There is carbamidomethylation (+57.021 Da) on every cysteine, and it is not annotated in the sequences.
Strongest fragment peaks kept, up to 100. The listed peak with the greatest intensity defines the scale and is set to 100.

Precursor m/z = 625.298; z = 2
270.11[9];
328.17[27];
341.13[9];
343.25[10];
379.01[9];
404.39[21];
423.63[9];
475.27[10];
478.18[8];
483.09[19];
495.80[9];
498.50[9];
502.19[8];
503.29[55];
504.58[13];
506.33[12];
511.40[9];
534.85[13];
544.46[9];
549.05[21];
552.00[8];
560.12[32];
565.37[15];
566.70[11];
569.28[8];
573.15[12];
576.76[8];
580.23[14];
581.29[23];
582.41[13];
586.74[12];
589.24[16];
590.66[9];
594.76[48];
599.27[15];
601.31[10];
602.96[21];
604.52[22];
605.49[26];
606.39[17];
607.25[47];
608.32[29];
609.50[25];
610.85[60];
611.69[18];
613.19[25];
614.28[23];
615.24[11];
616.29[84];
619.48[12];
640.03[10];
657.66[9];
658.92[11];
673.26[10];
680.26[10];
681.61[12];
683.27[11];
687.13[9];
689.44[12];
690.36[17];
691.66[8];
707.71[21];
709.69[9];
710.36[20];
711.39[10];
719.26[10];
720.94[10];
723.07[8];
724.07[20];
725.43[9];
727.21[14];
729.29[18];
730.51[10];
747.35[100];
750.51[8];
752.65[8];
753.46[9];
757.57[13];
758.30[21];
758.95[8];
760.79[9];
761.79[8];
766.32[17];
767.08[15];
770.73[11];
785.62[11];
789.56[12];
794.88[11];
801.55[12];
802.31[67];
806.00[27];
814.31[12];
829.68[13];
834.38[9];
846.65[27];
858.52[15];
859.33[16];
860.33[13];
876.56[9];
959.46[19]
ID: (-nh3)-CFIVGADNVGSK
Assignment confidence: confident
Chemical formula: C54H84N14O18S
Monoisotopic mass: 1248.5809 Da
Share of listed intensity explained: 19%
Bonds covered: 3 of 11
Protein's organism: Mus musculus
Precursor neutral mass: 1248.581 Da
Order not fixed by the main ion series: C1-V4, D7-K12
Fragment assignments: y6 at 619.48, y7 at 690.36, y8 at 747.35, b4 at 503.29, b5 at 560.12, a4 at 475.27, y10 or b9 at 959.46, precursor-H2O++ at 616.29

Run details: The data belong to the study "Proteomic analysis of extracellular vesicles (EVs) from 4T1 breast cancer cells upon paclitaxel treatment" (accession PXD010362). Sample from Mus musculus. Sample conditions: strain: 4T1; material: extracellular vesicles; treatment: vehicle (cremophor); time: 72 h; medium: EV-depleted medium with 5% FBS. Data acquired on LTQ Orbitrap Elite. The fragment scans are low resolution (about ±0.5 m/z).